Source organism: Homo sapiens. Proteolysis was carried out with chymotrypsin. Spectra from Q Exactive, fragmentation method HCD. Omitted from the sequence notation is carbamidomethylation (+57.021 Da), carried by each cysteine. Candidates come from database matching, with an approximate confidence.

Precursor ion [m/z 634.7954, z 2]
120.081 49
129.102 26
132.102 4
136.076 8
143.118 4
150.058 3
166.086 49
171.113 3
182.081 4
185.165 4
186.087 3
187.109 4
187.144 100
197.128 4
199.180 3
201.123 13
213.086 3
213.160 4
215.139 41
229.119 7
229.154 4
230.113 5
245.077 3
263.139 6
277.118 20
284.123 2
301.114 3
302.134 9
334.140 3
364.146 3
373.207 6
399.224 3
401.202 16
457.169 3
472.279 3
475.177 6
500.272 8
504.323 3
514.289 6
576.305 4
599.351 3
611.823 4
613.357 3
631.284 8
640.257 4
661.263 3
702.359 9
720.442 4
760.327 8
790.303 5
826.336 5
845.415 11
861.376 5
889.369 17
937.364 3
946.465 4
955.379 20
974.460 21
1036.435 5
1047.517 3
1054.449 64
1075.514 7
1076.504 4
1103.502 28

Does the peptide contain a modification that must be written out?
Nope.

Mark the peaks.
166.086 y1 +F, 826.336 y6, 955.379 y7 +E, 1054.449 y8 +V, 215.139 b2 +TL, 599.351 b5 +VER, 845.415 b7 +MD, 974.460 b8 +E, 1103.502 b9 +E, 277.118 y2-H2O, 937.364 y7-H2O, 1036.435 y8-H2O, 197.128 b2-H2O, 187.144 a2, 946.465 a8, 1075.514 a9, 185.165 int LV-CO, 201.123 int VE-CO, 213.160 int LV, 229.119 int VE, 245.077 int DE, 120.081 Imm-F

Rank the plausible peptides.
TLVERMDEEF
Confidence: almost certain, 99%
Competing matches: none found

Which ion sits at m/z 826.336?
m/z: 826.336 | Ion: y6 | Description: the last 6 residues (RMDEEF), charge 1+

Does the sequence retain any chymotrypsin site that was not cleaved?
Uncut after L2; total 1.

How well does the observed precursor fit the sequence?
+0.6 ppm, based on a calculated m/z of 634.7950.

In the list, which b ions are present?
b2, b5, b7, b8 and b9.